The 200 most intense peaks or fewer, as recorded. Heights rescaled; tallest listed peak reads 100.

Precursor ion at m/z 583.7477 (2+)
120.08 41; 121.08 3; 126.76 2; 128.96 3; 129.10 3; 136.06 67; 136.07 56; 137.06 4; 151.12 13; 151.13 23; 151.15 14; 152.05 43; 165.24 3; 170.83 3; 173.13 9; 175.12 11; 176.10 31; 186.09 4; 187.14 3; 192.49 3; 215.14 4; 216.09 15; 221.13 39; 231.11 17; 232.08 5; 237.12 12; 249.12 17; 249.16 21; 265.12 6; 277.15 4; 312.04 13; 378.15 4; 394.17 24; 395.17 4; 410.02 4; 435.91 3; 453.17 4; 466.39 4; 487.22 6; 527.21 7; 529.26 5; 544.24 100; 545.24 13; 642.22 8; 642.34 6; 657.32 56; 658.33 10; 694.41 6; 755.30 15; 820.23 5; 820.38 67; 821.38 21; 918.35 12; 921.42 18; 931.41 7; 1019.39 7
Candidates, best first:
* FTYLGS[+79.9663]QDR (confidence 99%)
Elemental formula: C48H72N13O19P
Monoisotopic mass: 1165.4805 Da
Intensity explained: 65%
Bond coverage: 5 of 8
Peak labels:
  175.12 y(1)
  642.22 y(5)
  755.30 y(6)
  378.15 y(6)++
  918.35 y(7)
  1019.39 y(8)
  249.12 b(2)
  487.22 y(4)-H3PO4
  544.24 y(5)-H3PO4
  657.32 y(6)-H3PO4
  820.38 y(7)-H3PO4
  921.42 y(8)-H3PO4
  231.11 b(2)-H2O
  394.17 b(3)-H2O
  221.13 a(2)
  237.12 internal-TY-CO
  249.16 internal-YL-CO
  265.12 internal-TY
  277.15 internal-YL
  120.08 imm(F)
  136.07 imm(Y)
  121.08 imm(F) isotope
  395.17 b(3)-H2O isotope
  545.24 y(5)-H3PO4 isotope
  658.33 y(6)-H3PO4 isotope
  821.38 y(7)-H3PO4 isotope

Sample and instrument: Sample from Homo sapiens. What were the spectra measured on? Orbitrap Fusion.